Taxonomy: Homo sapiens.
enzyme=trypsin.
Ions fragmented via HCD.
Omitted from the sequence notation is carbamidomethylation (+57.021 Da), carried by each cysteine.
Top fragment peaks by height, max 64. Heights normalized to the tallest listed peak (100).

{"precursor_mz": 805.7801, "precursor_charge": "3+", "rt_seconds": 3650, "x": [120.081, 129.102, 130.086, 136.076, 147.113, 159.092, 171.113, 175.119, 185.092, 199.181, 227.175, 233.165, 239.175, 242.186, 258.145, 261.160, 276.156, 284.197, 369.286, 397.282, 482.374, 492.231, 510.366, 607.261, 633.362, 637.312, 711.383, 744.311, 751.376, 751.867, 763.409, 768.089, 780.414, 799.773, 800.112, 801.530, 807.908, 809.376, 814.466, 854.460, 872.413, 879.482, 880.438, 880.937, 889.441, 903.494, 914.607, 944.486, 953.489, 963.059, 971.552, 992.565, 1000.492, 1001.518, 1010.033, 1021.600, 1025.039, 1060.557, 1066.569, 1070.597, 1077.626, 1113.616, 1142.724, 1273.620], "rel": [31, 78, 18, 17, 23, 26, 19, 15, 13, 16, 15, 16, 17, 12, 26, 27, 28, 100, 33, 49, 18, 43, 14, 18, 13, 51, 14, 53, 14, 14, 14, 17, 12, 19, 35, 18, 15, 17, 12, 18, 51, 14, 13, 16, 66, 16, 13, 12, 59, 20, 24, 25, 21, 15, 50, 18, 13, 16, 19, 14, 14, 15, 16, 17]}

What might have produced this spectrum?
LGLLLKYILDSWKKHDSEEK
Probability: 99%

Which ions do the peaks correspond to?
| m/z | ion |
|---|---|
| 147.11 | y1 |
| 276.16 | y2 |
| 492.23 | y4 |
| 607.26 | y5 |
| 744.31 | y6 |
| 872.41 | y7 |
| 1273.62 | y10 |
| 637.31 | y10^2 |
| 751.38 | y12^2 |
| 807.91 | y13^2 |
| 889.44 | y14^2 |
| 953.49 | y15^2 |
| 1010.03 | y16^2 |
| 1066.57 | y17^2 |
| 711.38 | y17^3 |
| 768.09 | y19^3 |
| 171.11 | b2 |
| 284.20 | b3 |
| 397.28 | b4 |
| 510.37 | b5 |
| 801.53 | b7 |
| 914.61 | b8 |
| 1142.72 | b10 |
| 1070.60 | b18^2 |
| 129.10 | y1-H2O |
| 130.09 | y1-NH3 |
| 258.15 | y2-H2O |
| 880.44 | y14-H2O^2 |
| 880.94 | y14-NH3^2 |
| 944.49 | y15-H2O^2 |
| 1001.52 | y16-NH3^2 |
| 369.29 | a4 |
| 482.37 | a5 |
| 799.77 | precursor-H2O^3 |
| 800.11 | precursor-NH3^3 |
| 199.18 | internal LL-CO |
| 227.18 | internal LL |
| 242.19 | internal LK |
| 136.08 | immonium Y |
| 159.09 | immonium W |